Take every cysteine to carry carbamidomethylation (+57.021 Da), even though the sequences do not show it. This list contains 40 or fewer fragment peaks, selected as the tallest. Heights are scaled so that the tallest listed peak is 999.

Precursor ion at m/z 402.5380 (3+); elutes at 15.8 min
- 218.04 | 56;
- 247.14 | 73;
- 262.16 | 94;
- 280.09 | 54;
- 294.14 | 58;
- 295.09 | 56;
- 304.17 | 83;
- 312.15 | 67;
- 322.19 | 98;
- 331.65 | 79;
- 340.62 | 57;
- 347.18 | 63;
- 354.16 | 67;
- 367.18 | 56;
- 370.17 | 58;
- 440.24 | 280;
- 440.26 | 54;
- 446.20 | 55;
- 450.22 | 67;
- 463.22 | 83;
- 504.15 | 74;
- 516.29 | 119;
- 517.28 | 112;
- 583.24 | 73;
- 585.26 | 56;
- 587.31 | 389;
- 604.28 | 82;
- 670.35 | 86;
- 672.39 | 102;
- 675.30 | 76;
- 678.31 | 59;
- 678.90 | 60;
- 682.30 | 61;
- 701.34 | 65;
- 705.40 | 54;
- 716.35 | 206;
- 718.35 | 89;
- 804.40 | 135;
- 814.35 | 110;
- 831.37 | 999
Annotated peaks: 440.24 = y3; 587.31 = y4; 716.35 = y5; 831.37 = y6; 814.35 = y6-NH3; 247.14 = int(FV)
Shortlist:
* KFVDEFHQR	high
Mods: none | Formula: C55H80N16O15 | Calculated mass: 1204.5989 Da | Precursor error: -5.6 ppm | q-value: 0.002

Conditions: Material from Adineta vaga was analysed. Conditions of this sample: material: whole animal soluble protein extract. The peptides come from proteins digested with trypsin. Spectrometer: timsTOF Pro.